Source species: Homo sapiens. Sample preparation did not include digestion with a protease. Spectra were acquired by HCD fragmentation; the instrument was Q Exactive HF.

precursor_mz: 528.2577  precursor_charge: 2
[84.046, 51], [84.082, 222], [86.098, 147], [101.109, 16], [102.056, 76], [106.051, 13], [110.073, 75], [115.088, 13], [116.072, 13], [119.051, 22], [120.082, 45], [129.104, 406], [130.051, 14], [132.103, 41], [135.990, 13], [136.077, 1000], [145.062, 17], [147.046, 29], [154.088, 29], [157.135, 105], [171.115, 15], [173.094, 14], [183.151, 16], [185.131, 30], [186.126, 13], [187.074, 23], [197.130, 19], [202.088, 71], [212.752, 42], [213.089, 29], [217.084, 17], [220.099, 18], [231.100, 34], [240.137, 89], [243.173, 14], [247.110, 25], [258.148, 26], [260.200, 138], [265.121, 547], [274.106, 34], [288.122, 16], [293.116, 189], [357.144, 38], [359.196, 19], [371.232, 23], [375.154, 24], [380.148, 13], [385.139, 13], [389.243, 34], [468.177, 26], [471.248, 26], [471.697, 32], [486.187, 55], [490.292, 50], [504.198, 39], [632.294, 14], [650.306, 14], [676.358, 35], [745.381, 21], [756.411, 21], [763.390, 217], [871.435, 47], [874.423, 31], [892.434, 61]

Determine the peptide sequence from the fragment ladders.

Charge 2+ and m/z 528.2577 put the neutral mass of the precursor at 1054.501 Da.

The y ladder begins at 19.018 (water plus a proton) and is read from the C-terminus:
y1 132.103: +113.085 = L/I
y2 260.200: +128.097 = K
y3 389.243: +129.043 = E
y4 490.292: +101.049 = T
y? 676.358: +186.066 = a mass that would fit W, or A + D, or E + G
y? 763.390: +87.032 = S
y? 892.434: +129.044 = E
Going from the last y ion to the whole peptide (MH+): 163.07 = Y

With a proton (1.007) as the starting point, the b ladder from the N-terminus reads:
b2 293.116: +292.109 = a mass that would fit E + Y
b3 380.148: +87.032 = S

So far the sequence reads YES{186.066}TEKL, with masses in place of the unread parts. Leu and Ile weigh the same, so both are written L.

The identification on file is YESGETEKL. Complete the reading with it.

GE weighs 186.064, for the gap of 186.066.
Total: 1054.482 Da calculated, 1054.501 Da from the precursor.

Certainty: 90%
Fragment ions: imm. E-H2O = 84.046 | imm. K-NH3 = 84.082 | imm. L/I = 86.098 | imm. K = 101.109 | imm. E = 102.056 | y1 = 132.103 | imm. Y = 136.077 | internal-SG = 145.062 | internal-GE = 187.074 | internal-ET-H2O = 213.089 | internal-ES = 217.084 | internal-ET = 231.100 | internal-EK-H2O = 240.137 | y2-NH3 = 243.173 | internal-EK = 258.148 | y2 = 260.200 | a2 = 265.121 | internal-ESG = 274.106 | internal-GET = 288.122 | b2 = 293.116 | internal-TEK = 359.196 | y3-H2O = 371.232 | internal-SGET = 375.154 | b3 = 380.148 | y3 = 389.243 | y4 = 490.292 | y6 = 676.358 | y7-H2O = 745.381 | y7 = 763.390 | y8-H2O = 874.423 | y8 = 892.434